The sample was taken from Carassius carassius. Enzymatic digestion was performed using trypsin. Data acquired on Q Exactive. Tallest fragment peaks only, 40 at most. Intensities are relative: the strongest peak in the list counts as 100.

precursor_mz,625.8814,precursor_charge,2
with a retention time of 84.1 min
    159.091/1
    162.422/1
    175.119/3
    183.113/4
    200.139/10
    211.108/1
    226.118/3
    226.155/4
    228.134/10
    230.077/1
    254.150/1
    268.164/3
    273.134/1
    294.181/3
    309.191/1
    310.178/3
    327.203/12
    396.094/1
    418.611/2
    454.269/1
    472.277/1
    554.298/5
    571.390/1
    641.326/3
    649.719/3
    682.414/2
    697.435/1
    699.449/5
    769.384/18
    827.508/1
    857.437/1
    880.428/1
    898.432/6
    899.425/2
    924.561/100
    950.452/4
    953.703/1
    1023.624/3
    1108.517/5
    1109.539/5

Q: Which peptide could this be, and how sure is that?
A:
- NLVPQQALVIR	99%

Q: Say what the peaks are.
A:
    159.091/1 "none"
    162.422/1 "none"
    175.119/3 "y1"
    183.113/4 "none"
    200.139/10 "a2"
    211.108/1 "b2-NH3"
    226.118/3 "internal PQ"
    226.155/4 "none"
    228.134/10 "b2"
    230.077/1 "none"
    254.150/1 "none"
    268.164/3 "none"
    273.134/1 "none"
    294.181/3 "none"
    309.191/1 "b3-H2O"
    310.178/3 "b3-NH3"
    327.203/12 "b3"
    396.094/1 "none"
    418.611/2 "none"
    454.269/1 "y8-NH3++"
    472.277/1 "none"
    554.298/5 "none"
    571.390/1 "y5"
    641.326/3 "none"
    649.719/3 "none"
    682.414/2 "none"
    697.435/1 "none"
    699.449/5 "y6"
    769.384/18 "none"
    827.508/1 "y7"
    857.437/1 "none"
    880.428/1 "none"
    898.432/6 "none"
    899.425/2 "none"
    924.561/100 "y8"
    950.452/4 "none"
    953.703/1 "none"
    1023.624/3 "y9"
    1108.517/5 "none"
    1109.539/5 "none"

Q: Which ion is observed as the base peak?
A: Assignment for m/z 924.561: y8, i.e. the last 8 residues (PQQALVIR), charge 1+.

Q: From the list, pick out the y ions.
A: y1, y5, y6, y7, y8 and y9.